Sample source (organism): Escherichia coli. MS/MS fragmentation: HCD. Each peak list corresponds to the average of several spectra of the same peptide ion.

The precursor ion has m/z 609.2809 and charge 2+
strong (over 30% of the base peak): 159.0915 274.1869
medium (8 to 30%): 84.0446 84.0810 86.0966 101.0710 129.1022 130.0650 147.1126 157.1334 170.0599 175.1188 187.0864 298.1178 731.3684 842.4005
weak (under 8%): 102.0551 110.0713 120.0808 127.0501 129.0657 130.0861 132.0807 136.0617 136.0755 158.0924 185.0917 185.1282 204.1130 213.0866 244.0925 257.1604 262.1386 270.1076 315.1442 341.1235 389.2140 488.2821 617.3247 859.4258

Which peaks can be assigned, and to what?
175.12 y1 | 274.19 y2 | 389.21 y3 | 488.28 y4 | 617.32 y5 | 731.37 y6 | 859.43 y7 | 158.09 y1-NH3 | 257.16 y2-NH3 | 842.40 y7-NH3 | 341.12 b3-H2O | 244.09 int(NE) | 315.14 int(WQ) | 84.04 immonium E-H2O | 101.07 immonium Q | 102.06 immonium E | 159.09 immonium W

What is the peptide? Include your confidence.
  GDWQNEVN[Deamidated]VR | confident, 99%

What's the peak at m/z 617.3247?
The annotation at m/z 617.3247 is y5, which stands for the last 5 residues (EVNVR), charge 1+.

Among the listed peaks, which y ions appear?
y1, y2, y3, y4, y5, y6 and y7.

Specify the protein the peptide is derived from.
Formate acetyltransferase 1 (pflB, P09373), residues 18 to 27.